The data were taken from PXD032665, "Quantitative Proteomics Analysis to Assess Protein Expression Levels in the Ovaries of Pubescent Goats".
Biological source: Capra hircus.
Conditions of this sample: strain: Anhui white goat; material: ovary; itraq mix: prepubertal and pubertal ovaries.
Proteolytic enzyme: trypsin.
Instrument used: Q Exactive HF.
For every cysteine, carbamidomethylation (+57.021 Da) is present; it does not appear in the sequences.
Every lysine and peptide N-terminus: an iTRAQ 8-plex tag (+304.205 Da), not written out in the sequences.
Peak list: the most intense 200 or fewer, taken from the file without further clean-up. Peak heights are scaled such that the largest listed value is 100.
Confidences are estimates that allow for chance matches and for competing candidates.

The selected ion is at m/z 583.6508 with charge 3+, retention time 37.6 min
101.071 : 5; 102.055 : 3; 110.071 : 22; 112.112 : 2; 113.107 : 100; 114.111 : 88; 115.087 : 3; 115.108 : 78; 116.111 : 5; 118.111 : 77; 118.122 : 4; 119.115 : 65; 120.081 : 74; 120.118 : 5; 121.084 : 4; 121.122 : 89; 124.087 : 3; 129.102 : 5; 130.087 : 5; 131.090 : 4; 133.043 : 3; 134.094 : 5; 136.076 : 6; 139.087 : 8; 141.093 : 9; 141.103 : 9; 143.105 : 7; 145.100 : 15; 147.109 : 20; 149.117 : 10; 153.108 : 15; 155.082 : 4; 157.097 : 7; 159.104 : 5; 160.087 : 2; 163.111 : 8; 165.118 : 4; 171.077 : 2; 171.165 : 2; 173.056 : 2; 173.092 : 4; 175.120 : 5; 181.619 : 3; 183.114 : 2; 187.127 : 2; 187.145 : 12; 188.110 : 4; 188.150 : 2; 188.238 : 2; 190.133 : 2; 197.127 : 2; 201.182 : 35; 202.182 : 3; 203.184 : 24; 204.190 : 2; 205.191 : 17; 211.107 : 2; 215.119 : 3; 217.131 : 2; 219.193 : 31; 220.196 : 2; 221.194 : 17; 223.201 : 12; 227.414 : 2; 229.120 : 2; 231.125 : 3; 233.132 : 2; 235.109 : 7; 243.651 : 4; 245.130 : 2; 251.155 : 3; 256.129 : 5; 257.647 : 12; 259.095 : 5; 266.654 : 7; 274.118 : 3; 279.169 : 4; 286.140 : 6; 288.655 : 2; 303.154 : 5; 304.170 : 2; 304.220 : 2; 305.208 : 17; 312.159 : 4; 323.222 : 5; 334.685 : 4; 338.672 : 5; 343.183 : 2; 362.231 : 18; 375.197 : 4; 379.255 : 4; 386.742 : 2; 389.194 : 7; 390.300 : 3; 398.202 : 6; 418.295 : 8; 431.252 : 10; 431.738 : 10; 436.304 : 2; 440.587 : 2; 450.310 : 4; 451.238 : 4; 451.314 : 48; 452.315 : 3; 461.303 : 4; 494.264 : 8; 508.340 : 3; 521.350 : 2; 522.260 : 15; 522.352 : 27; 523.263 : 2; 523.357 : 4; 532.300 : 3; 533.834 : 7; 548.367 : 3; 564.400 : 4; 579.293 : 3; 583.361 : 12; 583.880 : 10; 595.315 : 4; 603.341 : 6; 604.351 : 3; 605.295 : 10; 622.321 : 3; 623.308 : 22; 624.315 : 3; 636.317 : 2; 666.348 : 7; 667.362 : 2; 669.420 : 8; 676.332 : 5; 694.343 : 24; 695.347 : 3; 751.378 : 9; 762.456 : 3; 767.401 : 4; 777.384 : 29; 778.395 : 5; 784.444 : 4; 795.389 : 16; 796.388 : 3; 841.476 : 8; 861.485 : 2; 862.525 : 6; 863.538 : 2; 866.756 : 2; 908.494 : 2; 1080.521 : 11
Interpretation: GCTATLGN(deam)FAK (prob. 0.99)
Formula: C62[13C]14H125N19[15N]2O23S | Calculated mass: 1747.9388 Da | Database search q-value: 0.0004 | Observed mass: 1747.931 Da | Residues whose order the peaks leave open: L6-G7
Interpreted peaks:
y1	451.31
y2	522.35
y3	669.42
y4	784.44
b1	362.23
b2	522.26
b3	623.31
b4	694.34
b5	795.39
b8	1080.52
b3-H2O	605.30
b4-H2O	676.33
b5-H2O	777.38
a2	494.26
a3	595.32
a4	666.35
a5	767.40
immonium C(cam)	133.04
intact tag	305.21
tag reporter	113.11
tag reporter	114.11
tag reporter	115.11
tag reporter	116.11
tag reporter	118.11
tag reporter	118.12
tag reporter	119.12
tag reporter	120.12
tag reporter	121.12
y1 M+1	452.32
b2 M+1	523.26
y2 M+1	523.36
b3 M+1	624.32
b4 M+1	695.35
b5 M+1	796.39